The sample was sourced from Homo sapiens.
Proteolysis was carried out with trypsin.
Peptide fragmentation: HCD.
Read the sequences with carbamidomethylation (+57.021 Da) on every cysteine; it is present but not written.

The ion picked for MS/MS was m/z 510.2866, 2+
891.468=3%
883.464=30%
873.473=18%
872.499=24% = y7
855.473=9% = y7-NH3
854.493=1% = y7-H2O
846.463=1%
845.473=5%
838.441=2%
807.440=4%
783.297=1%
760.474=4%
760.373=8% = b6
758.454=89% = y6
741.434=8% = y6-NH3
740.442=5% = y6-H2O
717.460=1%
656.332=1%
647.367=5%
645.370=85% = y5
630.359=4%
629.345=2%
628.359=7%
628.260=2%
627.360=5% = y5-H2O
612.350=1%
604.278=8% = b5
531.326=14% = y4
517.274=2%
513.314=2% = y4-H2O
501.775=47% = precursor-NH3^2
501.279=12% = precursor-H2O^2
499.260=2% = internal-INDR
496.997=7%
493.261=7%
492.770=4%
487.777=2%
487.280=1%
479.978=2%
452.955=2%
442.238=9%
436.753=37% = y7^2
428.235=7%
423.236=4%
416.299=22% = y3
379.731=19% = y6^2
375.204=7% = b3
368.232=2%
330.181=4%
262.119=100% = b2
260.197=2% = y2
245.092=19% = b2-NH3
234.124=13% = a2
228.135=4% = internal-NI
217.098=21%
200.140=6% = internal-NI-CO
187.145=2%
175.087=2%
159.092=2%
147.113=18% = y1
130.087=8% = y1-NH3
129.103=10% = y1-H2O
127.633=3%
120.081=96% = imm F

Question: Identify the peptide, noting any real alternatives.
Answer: FNINDRIK
Assignment confidence: firm, 99%

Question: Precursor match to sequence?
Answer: Taking 510.2853 as the calculated m/z, the error equals +2.6 ppm.